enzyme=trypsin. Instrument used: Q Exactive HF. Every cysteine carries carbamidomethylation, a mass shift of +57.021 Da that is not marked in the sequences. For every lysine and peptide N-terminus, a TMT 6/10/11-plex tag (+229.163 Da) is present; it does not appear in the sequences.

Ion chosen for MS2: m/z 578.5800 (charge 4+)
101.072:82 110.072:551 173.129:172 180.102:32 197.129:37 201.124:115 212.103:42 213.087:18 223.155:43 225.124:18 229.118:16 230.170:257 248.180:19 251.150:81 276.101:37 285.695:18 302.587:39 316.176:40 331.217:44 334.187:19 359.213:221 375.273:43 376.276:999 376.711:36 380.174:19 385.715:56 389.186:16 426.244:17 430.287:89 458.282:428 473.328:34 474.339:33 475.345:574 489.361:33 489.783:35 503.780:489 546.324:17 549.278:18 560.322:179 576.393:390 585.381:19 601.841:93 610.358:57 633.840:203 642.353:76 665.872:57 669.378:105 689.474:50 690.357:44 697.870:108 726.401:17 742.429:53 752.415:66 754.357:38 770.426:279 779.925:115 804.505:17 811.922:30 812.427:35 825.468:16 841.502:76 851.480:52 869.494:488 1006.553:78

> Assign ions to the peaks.
376.276 y1 +K | 475.345 y2 +V | 576.393 y3 +T | 689.474 y4 +I | 804.505 y5 +D | 359.213 b1 +E | 458.282 b2 +V | 669.378 b4 +PN | 770.426 b5 +T | 869.494 b6 +V | 1006.553 b7 +H | 503.780 b7^2 | 560.322 b8^2 +L | 633.840 b9^2 +M[Oxidation] | 697.870 b10^2 +Q | 811.922 b12^2 +LD | 752.415 b5-18 | 851.480 b6-18 | 331.217 a1 | 430.287 a2 | 742.429 a5 | 841.502 a6 | 173.129 int(TV-28) | 197.129 int(VP) | 201.124 int(TV) | 212.103 int(PN) | 223.155 int(HL-28) | 229.118 int(LD) | 251.150 int(HL) | 276.101 int(M[Oxidation]Q) | 389.186 int(LM[Oxidation]Q) | 549.278 int(PNTVH) | 101.072 Q immonium | 110.072 H immonium | 230.170 intact tag | 812.427 b12^2 13C

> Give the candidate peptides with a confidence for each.
EVPNTVHLM[Oxidation]QLDITVK, 0.90

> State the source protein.
NADH dehydrogenase [ubiquinone] 1 alpha subcomplex subunit 6 (Ndufa6, Q9CQZ5), residues 45 to 60.

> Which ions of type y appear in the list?
y1, y2, y3, y4 and y5.